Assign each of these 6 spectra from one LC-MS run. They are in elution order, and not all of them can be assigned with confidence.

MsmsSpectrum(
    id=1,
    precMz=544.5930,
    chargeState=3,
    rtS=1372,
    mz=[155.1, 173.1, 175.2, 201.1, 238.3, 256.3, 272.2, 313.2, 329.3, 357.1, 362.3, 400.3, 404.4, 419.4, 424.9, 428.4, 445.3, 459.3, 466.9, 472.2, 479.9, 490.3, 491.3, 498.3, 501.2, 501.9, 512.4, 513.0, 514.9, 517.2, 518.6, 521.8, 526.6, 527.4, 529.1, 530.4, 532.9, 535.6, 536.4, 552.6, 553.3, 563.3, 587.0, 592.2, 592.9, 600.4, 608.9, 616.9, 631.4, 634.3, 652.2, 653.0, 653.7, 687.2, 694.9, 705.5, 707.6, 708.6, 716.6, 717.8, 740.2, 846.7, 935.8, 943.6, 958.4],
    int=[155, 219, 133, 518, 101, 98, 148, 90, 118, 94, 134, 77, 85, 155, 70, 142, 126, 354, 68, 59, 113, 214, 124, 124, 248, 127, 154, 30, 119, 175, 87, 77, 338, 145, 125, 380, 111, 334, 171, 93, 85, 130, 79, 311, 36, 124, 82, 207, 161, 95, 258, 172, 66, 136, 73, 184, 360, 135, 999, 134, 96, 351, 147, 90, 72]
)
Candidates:
1. AEQAEADKK[Carbamyl]QAEDR, probability 0.55
2. AEQAEADK[Carbamyl]KQAEDR, probability 0.30
The peaks do not settle the modification site.
From protein: Tropomyosin beta chain (Tpm2, P58774)
Taxon: Mus musculus
Observed mass: 1630.757 Da
Peak labels, taking the likeliest candidate: 175.2: y1, 419.4: y3, 490.3: y4, 459.3: y7²⁺, 517.2: y8²⁺, 552.6: y9²⁺, 616.9: y10²⁺, 716.6: y12²⁺, 201.1: b2, 329.3: b3, 400.3: b4, 529.1: b5, 600.4: b6, 272.2: y2-H2O, 707.6: y12-H2O²⁺, 173.1: a2

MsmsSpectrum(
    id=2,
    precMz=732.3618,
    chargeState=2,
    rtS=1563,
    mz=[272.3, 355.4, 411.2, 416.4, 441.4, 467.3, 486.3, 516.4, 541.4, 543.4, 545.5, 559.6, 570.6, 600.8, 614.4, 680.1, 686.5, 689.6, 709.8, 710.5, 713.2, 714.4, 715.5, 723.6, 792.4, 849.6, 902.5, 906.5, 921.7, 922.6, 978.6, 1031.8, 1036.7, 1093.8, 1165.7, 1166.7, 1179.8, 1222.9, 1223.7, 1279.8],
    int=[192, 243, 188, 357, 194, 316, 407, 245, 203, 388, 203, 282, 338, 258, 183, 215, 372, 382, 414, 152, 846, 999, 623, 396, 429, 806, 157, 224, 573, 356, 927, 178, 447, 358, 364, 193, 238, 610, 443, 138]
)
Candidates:
1. K[Carbamidomethyl]LEDEC[Carbamidomethyl]SELKR, probability 0.25
2. [Carbamidomethyl]-KLEDEC[Carbamidomethyl]SELKR, probability 0.20
3. KLE[Carbamidomethyl]DEC[Carbamidomethyl]SELKR, probability 0.10
4. KLEDE[Carbamidomethyl]C[Carbamidomethyl]SELKR, probability 0.05
5. none of these, probability 0.40
The peaks do not settle the modification site.
Observed mass: 1462.709 Da
Peak labels, taking the likeliest candidate: 416.4: y3, 545.5: y4, 792.4: y6, 921.7: y7, 1036.7: y8, 1165.7: y9, 543.4: b4, 614.4: y5-H2O, 411.2: b3-NH3, 902.5: b7-NH3, 723.6: parent-H2O²⁺, 922.6: y7 M+1, 1166.7: y9 M+1

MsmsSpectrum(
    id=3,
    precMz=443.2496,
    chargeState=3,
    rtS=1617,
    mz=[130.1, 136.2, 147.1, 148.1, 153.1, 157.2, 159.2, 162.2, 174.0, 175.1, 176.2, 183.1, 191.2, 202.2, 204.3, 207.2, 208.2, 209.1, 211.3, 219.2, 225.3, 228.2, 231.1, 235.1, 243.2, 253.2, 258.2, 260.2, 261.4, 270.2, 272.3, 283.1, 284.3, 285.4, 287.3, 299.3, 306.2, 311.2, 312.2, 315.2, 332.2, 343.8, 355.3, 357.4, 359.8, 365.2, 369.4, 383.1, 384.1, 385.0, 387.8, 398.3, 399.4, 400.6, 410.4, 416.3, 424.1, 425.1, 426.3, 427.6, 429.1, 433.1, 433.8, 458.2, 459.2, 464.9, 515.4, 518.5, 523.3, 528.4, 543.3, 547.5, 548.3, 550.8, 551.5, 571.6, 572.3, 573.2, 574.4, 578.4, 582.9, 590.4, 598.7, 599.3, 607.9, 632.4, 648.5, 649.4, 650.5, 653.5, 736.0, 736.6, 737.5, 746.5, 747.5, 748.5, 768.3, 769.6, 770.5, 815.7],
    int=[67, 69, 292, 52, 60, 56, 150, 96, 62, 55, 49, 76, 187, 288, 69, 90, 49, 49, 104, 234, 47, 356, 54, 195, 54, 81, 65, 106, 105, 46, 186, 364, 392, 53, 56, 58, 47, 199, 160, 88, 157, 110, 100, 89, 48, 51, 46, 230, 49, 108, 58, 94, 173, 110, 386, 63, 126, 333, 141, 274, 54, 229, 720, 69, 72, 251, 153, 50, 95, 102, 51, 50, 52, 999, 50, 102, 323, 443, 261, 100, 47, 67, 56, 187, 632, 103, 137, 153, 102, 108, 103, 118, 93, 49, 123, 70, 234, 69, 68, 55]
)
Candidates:
1. INATLE[Carbamidomethyl]TKQPR, probability 0.50
2. INATLETK[Carbamidomethyl]QPR, probability 0.20
3. none of these, probability 0.30
The peaks do not settle the modification site.
Observed mass: 1326.727 Da
Peak labels, taking the likeliest candidate: 272.3: y2, 528.4: y4, 315.2: y5²⁺, 515.4: y8²⁺, 550.8: y9²⁺, 607.9: y10²⁺, 228.2: b2, 299.3: b3, 464.9: y7²⁺ or b8²⁺

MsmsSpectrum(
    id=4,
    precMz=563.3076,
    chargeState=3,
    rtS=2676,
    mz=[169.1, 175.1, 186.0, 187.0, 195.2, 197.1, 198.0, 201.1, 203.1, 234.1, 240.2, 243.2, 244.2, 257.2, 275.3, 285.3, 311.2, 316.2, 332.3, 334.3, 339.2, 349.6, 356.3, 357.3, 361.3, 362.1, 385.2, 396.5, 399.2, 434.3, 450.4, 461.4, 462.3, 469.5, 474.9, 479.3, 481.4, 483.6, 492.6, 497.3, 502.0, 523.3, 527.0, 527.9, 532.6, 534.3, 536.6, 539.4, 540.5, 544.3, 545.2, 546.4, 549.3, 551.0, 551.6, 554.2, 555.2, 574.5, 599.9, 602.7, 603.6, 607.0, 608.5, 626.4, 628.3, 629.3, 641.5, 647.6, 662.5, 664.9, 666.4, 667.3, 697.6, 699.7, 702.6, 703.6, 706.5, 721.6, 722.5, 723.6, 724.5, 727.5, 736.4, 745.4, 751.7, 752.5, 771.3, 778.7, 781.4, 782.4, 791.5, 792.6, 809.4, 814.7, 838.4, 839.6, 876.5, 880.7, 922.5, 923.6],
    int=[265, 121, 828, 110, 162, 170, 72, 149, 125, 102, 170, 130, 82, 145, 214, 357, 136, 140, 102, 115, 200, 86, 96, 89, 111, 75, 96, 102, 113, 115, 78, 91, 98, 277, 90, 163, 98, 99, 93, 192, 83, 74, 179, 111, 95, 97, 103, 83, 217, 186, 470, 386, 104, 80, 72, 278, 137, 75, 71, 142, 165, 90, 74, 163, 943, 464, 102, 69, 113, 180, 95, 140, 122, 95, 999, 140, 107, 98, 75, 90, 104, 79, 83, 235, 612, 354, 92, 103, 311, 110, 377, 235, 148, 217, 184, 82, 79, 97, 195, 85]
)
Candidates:
1. ANVAKPGLVDDFEK[Carbamidomethyl]K, probability 0.30
2. ANVAKPGLVDDFE[Carbamidomethyl]KK, probability 0.20
3. ANVAK[Carbamidomethyl]PGLVDDFEKK, probability 0.15
4. none of these, probability 0.35
The peaks do not settle the modification site.
Observed mass: 1686.901 Da
Peak labels, taking the likeliest candidate: 332.3: y2, 461.4: y3, 608.5: y4, 723.6: y5, 838.4: y6, 469.5: y7²⁺, 667.3: y11²⁺, 702.6: y12²⁺, 186.0: b2, 285.3: b3, 356.3: b4, 483.6: b10²⁺, 257.2: a3, 751.7: y13²⁺ or b8, 839.6: y6 M+1

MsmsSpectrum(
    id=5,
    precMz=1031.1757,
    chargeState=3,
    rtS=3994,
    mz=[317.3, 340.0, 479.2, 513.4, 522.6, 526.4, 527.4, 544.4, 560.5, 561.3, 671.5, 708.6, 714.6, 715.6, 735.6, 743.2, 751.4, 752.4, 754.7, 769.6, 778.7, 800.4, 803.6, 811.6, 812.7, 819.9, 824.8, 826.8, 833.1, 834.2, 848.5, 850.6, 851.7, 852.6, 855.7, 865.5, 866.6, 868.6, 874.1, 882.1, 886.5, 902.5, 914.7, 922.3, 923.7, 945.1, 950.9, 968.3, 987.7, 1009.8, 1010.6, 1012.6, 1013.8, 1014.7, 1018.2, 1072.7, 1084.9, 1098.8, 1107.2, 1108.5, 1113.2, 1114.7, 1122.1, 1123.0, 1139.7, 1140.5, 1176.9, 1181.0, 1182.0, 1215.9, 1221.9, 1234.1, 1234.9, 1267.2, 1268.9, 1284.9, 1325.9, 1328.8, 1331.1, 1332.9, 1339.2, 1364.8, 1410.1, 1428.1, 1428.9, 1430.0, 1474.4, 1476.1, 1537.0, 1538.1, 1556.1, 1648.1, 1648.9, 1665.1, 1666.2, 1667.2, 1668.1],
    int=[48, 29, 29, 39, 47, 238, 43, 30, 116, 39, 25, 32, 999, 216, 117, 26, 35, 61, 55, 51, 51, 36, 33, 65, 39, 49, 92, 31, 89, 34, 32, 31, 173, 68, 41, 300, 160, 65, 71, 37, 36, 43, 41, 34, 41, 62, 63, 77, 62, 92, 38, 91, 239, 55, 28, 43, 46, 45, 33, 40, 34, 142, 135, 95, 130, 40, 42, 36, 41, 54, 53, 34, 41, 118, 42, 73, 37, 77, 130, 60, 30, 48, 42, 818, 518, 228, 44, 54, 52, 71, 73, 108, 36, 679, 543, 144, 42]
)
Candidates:
1. HFIQPQN[Deamidated]PC[Carbamidomethyl]GSRLQPPGPEVSGFPSQTK, probability 0.40
2. HFIQPQNPC[Carbamidomethyl]GSR[Deamidated]LQPPGPEVSGFPSQTK, probability 0.20
3. HFIQPQ[Deamidated]NPC[Carbamidomethyl]GSRLQPPGPEVSGFPSQTK, probability 0.10
4. HFIQ[Deamidated]PQNPC[Carbamidomethyl]GSRLQPPGPEVSGFPSQTK, probability 0.05
5. none of these, probability 0.25
The peaks do not settle the modification site.
Observed mass: 3090.505 Da
Peak labels, taking the likeliest candidate: 560.5: y5, 851.7: y8, 1176.9: y11, 1331.1: y13, 1428.1: y14, 714.6: y14²⁺, 1556.1: y15, 778.7: y15²⁺, 526.4: b4, 1537.0: b13, 1665.1: b14, 833.1: b14²⁺, 1215.9: y12-H2O, 527.4: b4 M+1, 852.6: y8 M+1, 1666.2: b14 M+1

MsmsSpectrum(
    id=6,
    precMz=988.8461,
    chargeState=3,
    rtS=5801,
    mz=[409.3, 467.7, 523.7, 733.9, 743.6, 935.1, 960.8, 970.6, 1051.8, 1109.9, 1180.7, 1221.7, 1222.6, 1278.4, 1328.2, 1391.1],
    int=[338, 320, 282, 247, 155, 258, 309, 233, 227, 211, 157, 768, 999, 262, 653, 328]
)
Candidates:
1. IPVVLPEDEGIYTAFASNIKGNAIC[Carbamidomethyl]SGK selected as M+1, probability 0.55
2. none of these, probability 0.45
Observed mass: 2963.516 Da (M+1 peak)
Peak labels: 467.7: y9²⁺, 733.9: y14²⁺, 1221.7: y23²⁺, 1278.4: y24²⁺, 409.3: b4

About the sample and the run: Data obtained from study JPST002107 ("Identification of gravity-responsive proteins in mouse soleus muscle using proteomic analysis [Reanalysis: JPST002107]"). The sample was obtained from Mus musculus. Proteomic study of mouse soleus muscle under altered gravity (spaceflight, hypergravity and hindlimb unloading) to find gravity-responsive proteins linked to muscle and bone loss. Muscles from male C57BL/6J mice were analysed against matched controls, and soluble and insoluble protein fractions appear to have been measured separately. The digestion used trypsin. The mass spectrometer used was LTQ Orbitrap Elite, with CID as the fragmentation method. Expect fragment mass errors of up to 0.5 m/z.